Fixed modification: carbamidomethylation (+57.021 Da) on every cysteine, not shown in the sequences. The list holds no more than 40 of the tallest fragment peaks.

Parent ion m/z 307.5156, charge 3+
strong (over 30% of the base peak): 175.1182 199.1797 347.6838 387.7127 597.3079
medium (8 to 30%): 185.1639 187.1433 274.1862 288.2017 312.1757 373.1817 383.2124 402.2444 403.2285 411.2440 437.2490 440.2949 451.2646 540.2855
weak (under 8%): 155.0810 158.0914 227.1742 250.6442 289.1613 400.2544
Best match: LIPGEVHR
Confidence: near certain
Mass error: +1.1 ppm; Share of listed intensity explained: 57%; Backbone bonds with an ion: 6 of 7; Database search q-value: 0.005; Residues whose order the peaks leave open: none
Labelled peaks:
mz,ion
597.3079,y5
175.1182,y1
199.1797,a2
347.6838,y6(2+)
312.1757,y2
411.2440,y3
540.2855,y4
155.0810,internal-PG
158.0914,y1-NH3
227.1742,b2

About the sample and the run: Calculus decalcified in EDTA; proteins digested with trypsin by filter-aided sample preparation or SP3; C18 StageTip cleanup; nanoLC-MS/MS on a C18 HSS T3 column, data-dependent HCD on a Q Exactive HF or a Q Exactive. Sample conditions: organism: Homo sapiens; material: dental calculus (ancient). Peptides were generated by digestion with trypsin. The mass spectrometer used for acquisition was Q Exactive HF.